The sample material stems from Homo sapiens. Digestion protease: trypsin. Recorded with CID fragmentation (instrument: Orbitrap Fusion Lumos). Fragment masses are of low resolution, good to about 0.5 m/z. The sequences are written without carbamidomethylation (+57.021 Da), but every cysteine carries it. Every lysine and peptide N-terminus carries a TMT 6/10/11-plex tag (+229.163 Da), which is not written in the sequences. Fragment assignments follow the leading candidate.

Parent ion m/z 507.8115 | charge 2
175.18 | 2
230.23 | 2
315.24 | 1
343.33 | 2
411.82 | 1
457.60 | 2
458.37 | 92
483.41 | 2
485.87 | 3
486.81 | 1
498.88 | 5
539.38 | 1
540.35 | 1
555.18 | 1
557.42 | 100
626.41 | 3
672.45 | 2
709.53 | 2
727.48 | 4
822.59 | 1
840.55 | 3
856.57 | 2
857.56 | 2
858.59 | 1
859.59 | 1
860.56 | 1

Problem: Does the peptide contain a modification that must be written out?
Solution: No.

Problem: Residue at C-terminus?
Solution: Arginine, written R.

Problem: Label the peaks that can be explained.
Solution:
  175.18 y1
  343.33 b1
  458.37 b2
  498.88 parent-H2O²⁺
  557.42 y5
  626.41 b4
  709.53 b5-H2O
  727.48 b5
  822.59 b6-H2O
  840.55 b6

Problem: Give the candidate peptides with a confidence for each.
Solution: LDPATLR (0.99)

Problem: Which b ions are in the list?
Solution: b1, b2, b4, b5 and b6.

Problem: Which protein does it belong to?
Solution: Mediator of RNA polymerase II transcription subunit 23 (MED23, Q9ULK4), residues 243 to 249.

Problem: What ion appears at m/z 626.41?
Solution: That peak, m/z 626.41, is b4: the first 4 residues (LDPA), charge 1+.